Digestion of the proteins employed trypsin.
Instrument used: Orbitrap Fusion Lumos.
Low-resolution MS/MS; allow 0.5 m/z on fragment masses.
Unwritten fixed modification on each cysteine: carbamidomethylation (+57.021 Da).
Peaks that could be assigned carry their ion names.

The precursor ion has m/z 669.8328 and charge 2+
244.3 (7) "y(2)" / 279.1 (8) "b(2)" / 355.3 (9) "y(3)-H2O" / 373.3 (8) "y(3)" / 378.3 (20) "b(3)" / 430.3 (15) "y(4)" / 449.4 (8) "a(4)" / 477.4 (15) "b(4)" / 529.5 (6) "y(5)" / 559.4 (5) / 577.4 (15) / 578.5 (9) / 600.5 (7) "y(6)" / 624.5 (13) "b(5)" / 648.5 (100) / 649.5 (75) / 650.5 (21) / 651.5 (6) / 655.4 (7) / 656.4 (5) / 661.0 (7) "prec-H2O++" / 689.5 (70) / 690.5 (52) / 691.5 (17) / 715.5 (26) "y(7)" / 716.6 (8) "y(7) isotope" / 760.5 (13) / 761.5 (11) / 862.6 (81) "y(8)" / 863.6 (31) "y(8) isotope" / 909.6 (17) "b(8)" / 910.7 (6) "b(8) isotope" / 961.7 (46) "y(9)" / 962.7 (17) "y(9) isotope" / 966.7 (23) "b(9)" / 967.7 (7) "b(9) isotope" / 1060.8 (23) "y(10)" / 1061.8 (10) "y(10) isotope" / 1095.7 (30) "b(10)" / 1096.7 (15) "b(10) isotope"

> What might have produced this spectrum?
YDVVFDAVGEPK [confident, 99%]

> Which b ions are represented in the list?
b2, b3, b4, b5, b8, b9 and b10.

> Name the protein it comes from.
Enoyl reductase (ER) domain-containing protein (SELMODRAFT_95183, D8RIU6), residues 225 to 236.

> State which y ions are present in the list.
y2, y3, y4, y5, y6, y7, y8, y9 and y10.